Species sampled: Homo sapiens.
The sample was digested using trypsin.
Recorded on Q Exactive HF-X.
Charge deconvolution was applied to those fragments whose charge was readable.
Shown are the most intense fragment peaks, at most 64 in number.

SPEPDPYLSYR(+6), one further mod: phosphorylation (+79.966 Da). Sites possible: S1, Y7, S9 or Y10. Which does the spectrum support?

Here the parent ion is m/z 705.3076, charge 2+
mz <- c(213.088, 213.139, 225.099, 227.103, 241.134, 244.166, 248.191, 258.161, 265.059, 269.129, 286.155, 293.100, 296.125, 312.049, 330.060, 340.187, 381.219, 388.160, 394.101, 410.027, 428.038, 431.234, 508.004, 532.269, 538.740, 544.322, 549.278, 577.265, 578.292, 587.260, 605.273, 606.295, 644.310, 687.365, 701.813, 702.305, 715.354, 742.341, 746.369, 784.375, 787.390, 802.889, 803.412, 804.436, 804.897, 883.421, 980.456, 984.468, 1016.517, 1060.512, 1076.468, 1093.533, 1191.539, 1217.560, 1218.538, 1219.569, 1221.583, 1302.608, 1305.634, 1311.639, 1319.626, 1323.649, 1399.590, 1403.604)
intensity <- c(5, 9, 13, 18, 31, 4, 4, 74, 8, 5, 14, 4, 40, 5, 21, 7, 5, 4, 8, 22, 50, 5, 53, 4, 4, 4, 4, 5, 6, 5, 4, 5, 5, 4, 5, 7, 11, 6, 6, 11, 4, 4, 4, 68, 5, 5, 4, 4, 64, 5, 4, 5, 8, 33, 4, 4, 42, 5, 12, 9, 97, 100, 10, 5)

Checked against b(3)+ at 394.101, y(6)+ at 804.436 and y(8)+ at 1016.517: S1 fits, no fit for Y7. The modification must be on S1, not on S9, to fit b(3)+ at 394.101, y(6)+ at 804.436 and y(8)+ at 1016.517. The evidence from b(3)+ at 394.101, y(6)+ at 804.436 and y(8)+ at 1016.517 fits S1 and not Y10. The modification is on S1: S(ph)PEPDPYLSYR(+6).

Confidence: high
Assigned peaks: 804.436 (y(6)+), 1016.517 (y(8)+), 296.125 (b(3)-H3PO4+), 394.101 (b(3)+), 265.059 (b(2)+), 431.234 (y(3)+), 544.322 (y(4)+)